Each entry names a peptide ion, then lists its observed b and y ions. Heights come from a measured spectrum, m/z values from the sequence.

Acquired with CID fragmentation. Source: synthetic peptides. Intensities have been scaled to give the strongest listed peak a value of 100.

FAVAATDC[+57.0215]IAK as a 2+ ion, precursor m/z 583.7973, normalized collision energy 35
218.150 : 4 "y2"; 219.113 : 31 "b2"; 318.181 : 34 "b3"; 331.234 : 2 "y3"; 389.218 : 29 "b4";
389.692 : 5 "y7++"; 425.210 : 3 "y8++"; 460.255 : 30 "b5"; 474.745 : 47 "y9++"; 491.265 : 14 "y4";
510.263 : 67 "y10++"; 561.303 : 35 "b6"; 606.292 : 25 "y5"; 676.330 : 8 "b7"; 707.339 : 66 "y6";
778.376 : 88 "y7"; 836.361 : 4 "b8"; 849.413 : 100 "y8"; 948.482 : 43 "y9"; 949.445 : 27 "b9";
1019.519 : 9 "y10"; 1020.482 : 14 "b10"

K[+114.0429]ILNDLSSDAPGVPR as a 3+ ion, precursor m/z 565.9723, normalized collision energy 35
175.119 : 2 "y1"; 186.124 : 1 "y3++"; 214.634 : 1 "y4++"; 263.161 : 34 "y5++"; 272.172 : 20 "y2";
298.679 : 4 "y6++"; 356.229 : 8 "b2"; 371.240 : 3 "y3"; 399.709 : 5 "y8++"; 406.237 : 21 "b6++";
428.262 : 13 "y4"; 443.225 : 12 "y9++"; 449.753 : 8 "b7++"; 469.313 : 5 "b3"; 493.269 : 8 "b8++";
499.767 : 12 "y10++"; 525.314 : 100 "y5"; 550.783 : 31 "b9++"; 557.280 : 37 "y11++"; 583.356 : 5 "b4";
586.301 : 55 "b10++"; 596.352 : 10 "y6"; 614.302 : 5 "y12++"; 634.828 : 11 "b11++"; 663.338 : 7 "b12++";
670.844 : 9 "y13++"; 698.383 : 9 "b5"; 711.378 : 87 "y7"; 712.873 : 34 "b13++"; 727.386 : 7 "y14++";
761.399 : 3 "b14++"; 798.410 : 8 "y8"; 811.467 : 8 "b6"; 885.442 : 11 "y9"; 898.499 : 6 "b7";
985.531 : 3 "b8"; 998.527 : 2 "y10"; 1100.558 : 1 "b9"; 1171.595 : 8 "b10"

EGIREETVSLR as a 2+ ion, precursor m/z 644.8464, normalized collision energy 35
288.203 : 2 "y2"; 375.235 : 6 "y3"; 456.257 : 4 "b4"; 457.733 : 1 "b8++"; 474.303 : 6 "y4";
495.272 : 2 "y8++"; 551.814 : 2 "y9++"; 557.791 : 3 "b10++"; 575.351 : 17 "y5"; 580.325 : 100 "y10++";
585.299 : 3 "b5"; 704.394 : 9 "y6"; 714.342 : 8 "b6"; 815.389 : 5 "b7"; 833.436 : 14 "y7";
914.458 : 6 "b8"; 1001.490 : 5 "b9"; 1114.574 : 9 "b10"

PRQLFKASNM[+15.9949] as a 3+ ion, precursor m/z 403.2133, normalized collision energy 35
166.053 : 27 "y1"; 248.156 : 12 "b4++"; 321.690 : 23 "b5++"; 367.128 : 77 "y3"; 382.220 : 100 "b3";
385.737 : 15 "b6++"; 421.256 : 8 "b7++"; 464.772 : 12 "b8++"; 495.304 : 8 "b4"; 521.793 : 77 "b9++";
566.260 : 12 "y5"; 642.372 : 4 "b5"

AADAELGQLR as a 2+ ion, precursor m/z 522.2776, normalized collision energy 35
175.119 : 13 "y1"; 258.108 : 13 "b3"; 288.203 : 19 "y2"; 329.146 : 12 "b4"; 358.208 : 1 "y6++";
393.727 : 4 "y7++"; 416.262 : 19 "y3"; 451.241 : 18 "y8++"; 458.188 : 33 "b5"; 473.283 : 100 "y4";
486.759 : 5 "y9++"; 571.272 : 58 "b6"; 586.367 : 59 "y5"; 628.294 : 40 "b7"; 715.410 : 31 "y6";
756.352 : 13 "b8"; 786.447 : 11 "y7"; 869.436 : 13 "b9"; 901.474 : 17 "y8"

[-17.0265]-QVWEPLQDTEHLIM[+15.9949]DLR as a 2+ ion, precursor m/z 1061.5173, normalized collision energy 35
397.187 : 7 "b3"; 403.230 : 2 "y3"; 526.230 : 5 "b4"; 550.265 : 10 "y4"; 623.282 : 3 "b5";
663.349 : 12 "y5"; 693.838 : 4 "y11++"; 736.366 : 2 "b6"; 750.380 : 2 "y12++"; 776.433 : 13 "y6";
798.906 : 100 "y13++"; 863.427 : 6 "y14++"; 864.425 : 2 "b7"; 913.492 : 23 "y7"; 917.919 : 1 "b15++";
956.467 : 10 "y15++"; 979.452 : 3 "b8"; 1006.001 : 1 "y16++"; 1042.535 : 8 "y8"; 1080.500 : 5 "b9";
1143.583 : 24 "y9"; 1258.610 : 28 "y10"; 1346.601 : 13 "b11"; 1386.668 : 13 "y11"; 1459.685 : 15 "b12";
1499.752 : 3 "y12"; 1572.769 : 16 "b13"; 1596.805 : 22 "y13"; 1719.805 : 3 "b14"; 1834.832 : 25 "b15";
1947.916 : 4 "b16"

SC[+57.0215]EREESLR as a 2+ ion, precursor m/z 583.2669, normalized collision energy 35
175.119 : 27 "y1"; 248.070 : 10 "b2"; 288.203 : 13 "y2"; 375.235 : 83 "y3"; 377.113 : 7 "b3";
395.214 : 100 "y6++"; 459.736 : 30 "y7++"; 496.211 : 7 "b8++"; 504.278 : 53 "y4"; 533.214 : 30 "b4";
539.751 : 27 "y8++"; 633.320 : 33 "y5"; 662.256 : 40 "b5"; 791.299 : 80 "b6"; 878.331 : 23 "b7";
991.415 : 73 "b8"

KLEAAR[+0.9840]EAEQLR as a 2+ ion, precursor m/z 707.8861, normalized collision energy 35
242.186 : 4 "b2"; 288.203 : 4 "y2"; 371.229 : 6 "b3"; 416.262 : 16 "y3"; 442.266 : 6 "b4";
513.303 : 14 "b5"; 545.304 : 13 "y4"; 616.341 : 26 "y5"; 643.839 : 8 "y11++"; 670.388 : 2 "b6";
745.384 : 100 "y6"; 799.431 : 4 "b7"; 870.468 : 4 "b8"; 902.469 : 14 "y7"; 973.506 : 10 "y8";
999.511 : 6 "b9"; 1044.543 : 15 "y9"; 1127.569 : 3 "b10"; 1173.586 : 15 "y10"; 1240.653 : 6 "b11";
1286.670 : 7 "y11"

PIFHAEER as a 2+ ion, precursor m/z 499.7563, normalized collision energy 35
175.119 : 15 "y1"; 211.144 : 24 "b2"; 252.624 : 8 "y4++"; 283.658 : 2 "b5++"; 304.162 : 59 "y2";
321.154 : 6 "y5++"; 348.179 : 2 "b6++"; 358.213 : 12 "b3"; 394.688 : 55 "y6++"; 433.204 : 12 "y3";
451.230 : 10 "y7++"; 504.241 : 9 "y4"; 566.309 : 10 "b5"; 641.300 : 57 "y5"; 695.351 : 29 "b6";
788.369 : 100 "y6"; 824.394 : 12 "b7"; 901.453 : 4 "y7"

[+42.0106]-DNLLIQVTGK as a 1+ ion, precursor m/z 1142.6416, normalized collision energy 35
385.172 : 72 "b3"; 404.250 : 8 "y4"; 498.256 : 100 "b4"; 532.309 : 15 "y5"; 611.340 : 58 "b5";
645.393 : 20 "y6"; 739.398 : 6 "b6"; 758.477 : 24 "y7"; 838.467 : 26 "b7"; 871.561 : 14 "y8";
939.515 : 7 "b8"; 985.604 : 56 "y9"; 996.536 : 4 "b9"

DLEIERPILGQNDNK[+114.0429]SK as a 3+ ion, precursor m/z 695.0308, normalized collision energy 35
229.118 : 23 "b2"; 234.145 : 3 "y2"; 358.161 : 33 "b3"; 378.698 : 1 "b6++"; 410.201 : 5 "y6++";
427.224 : 2 "b7++"; 471.245 : 10 "b4"; 474.231 : 4 "y7++"; 476.283 : 6 "y3"; 483.766 : 5 "b8++";
502.741 : 20 "y8++"; 540.308 : 15 "b9++"; 559.283 : 23 "y9++"; 568.819 : 7 "b10++"; 590.326 : 19 "y4";
600.288 : 7 "b5"; 632.848 : 6 "b11++"; 664.352 : 19 "y11++"; 705.353 : 14 "y5"; 742.402 : 32 "y12++";
747.383 : 4 "b13++"; 756.389 : 20 "b6"; 804.405 : 2 "b14++"; 806.924 : 76 "y13++"; 819.396 : 33 "y6";
853.441 : 1 "b7"; 863.466 : 100 "y14++"; 925.474 : 8 "b15++"; 927.987 : 89 "y15++"; 947.454 : 5 "y7";
966.525 : 20 "b8"; 968.990 : 6 "b16++"; 1004.476 : 17 "y8"; 1079.609 : 16 "b9"; 1117.560 : 4 "y9";
1136.631 : 6 "b10"; 1264.690 : 2 "b11"

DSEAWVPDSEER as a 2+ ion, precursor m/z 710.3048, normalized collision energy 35
332.109 : 1 "b3"; 403.146 : 6 "b4"; 520.236 : 2 "y4"; 544.754 : 2 "y9++"; 589.225 : 22 "b5";
609.275 : 1 "y10++"; 688.294 : 61 "b6"; 732.316 : 100 "y6"; 831.384 : 42 "y7"; 1017.464 : 15 "y8";
1088.501 : 3 "y9"

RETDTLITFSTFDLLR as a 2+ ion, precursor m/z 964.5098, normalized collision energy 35
387.199 : 2 "b3"; 401.287 : 32 "y3"; 499.769 : 2 "y8++"; 502.226 : 60 "b4"; 516.314 : 2 "y4";
603.273 : 2 "b5"; 663.382 : 3 "y5"; 716.357 : 6 "b6"; 764.430 : 4 "y6"; 771.414 : 1 "y13++";
820.912 : 2 "b14++"; 829.441 : 21 "b7"; 851.462 : 6 "y7"; 886.459 : 2 "y15++"; 930.489 : 7 "b8";
998.531 : 6 "y8"; 1077.557 : 8 "b9"; 1099.578 : 14 "y9"; 1164.589 : 4 "b10"; 1212.662 : 9 "y10";
1265.637 : 2 "b11"; 1325.746 : 6 "y11"; 1412.706 : 3 "b12"; 1426.794 : 100 "y12"; 1527.733 : 57 "b13";
1541.821 : 4 "y13"; 1640.817 : 6 "b14"; 1642.869 : 5 "y14"; 1753.901 : 12 "b15"; 1771.911 : 7 "y15"

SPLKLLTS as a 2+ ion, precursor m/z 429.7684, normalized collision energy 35
185.092 : 32 "b2"; 207.098 : 48 "y2"; 298.176 : 44 "b3"; 320.182 : 8 "y3"; 326.723 : 4 "b6++";
337.726 : 20 "y6++"; 377.247 : 92 "b7++"; 386.252 : 80 "y7++"; 539.355 : 16 "b5"; 561.361 : 60 "y5";
652.439 : 100 "b6"; 674.445 : 100 "y6"; 753.487 : 96 "b7"